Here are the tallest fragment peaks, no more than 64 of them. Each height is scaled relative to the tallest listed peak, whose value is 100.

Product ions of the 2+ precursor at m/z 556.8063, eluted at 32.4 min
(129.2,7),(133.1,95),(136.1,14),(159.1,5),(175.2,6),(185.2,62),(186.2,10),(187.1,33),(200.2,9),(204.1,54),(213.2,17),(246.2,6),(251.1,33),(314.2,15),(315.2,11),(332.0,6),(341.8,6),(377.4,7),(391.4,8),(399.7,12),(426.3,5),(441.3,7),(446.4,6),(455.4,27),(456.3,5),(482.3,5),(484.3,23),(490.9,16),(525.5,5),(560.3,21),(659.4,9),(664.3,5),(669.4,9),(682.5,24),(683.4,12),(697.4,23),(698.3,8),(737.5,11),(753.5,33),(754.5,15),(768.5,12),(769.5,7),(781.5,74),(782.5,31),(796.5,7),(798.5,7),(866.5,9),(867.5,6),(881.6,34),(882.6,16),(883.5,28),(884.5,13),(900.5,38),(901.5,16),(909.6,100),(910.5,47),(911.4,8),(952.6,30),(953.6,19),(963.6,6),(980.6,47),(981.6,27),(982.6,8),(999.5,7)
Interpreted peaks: 909.6 b8; 133.1 y1; 781.5 b7; 185.2 a2; 204.1 y2; 980.6 b9; 910.5 b8 isotope; 900.5 y8; 782.5 b7 isotope; 952.6 a9; 883.5 y8-NH3; 455.4 b8++; 682.5 b6; 484.3 b4; 213.2 b2; 490.9 b9++; 901.5 y8 isotope; 314.2 y3-H2O; 884.5 y8-NH3 isotope; 683.4 b6 isotope; 768.5 y7-NH3; 391.4 b7++; 999.5 y9; 769.5 y7-NH3 isotope; 341.8 b6++; 963.6 b9-NH3; 664.3 b6-H2O
First choice: LVDRPTVQAN - secure
Mods: none
Elemental formula: C47H81N15O16
Theoretical neutral mass: 1111.5986 Da
Error: -0.5 ppm
Observed mass: 1111.598 Da
Cleavage: one end was not made by the enzyme
Residues the ladder does not order: D3-R4, P5-T6

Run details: Enzyme used for proteolysis: trypsin. The fragmentation method was HCD, and the measurements were made on Orbitrap Fusion. Fragment tolerance: 0.5 m/z.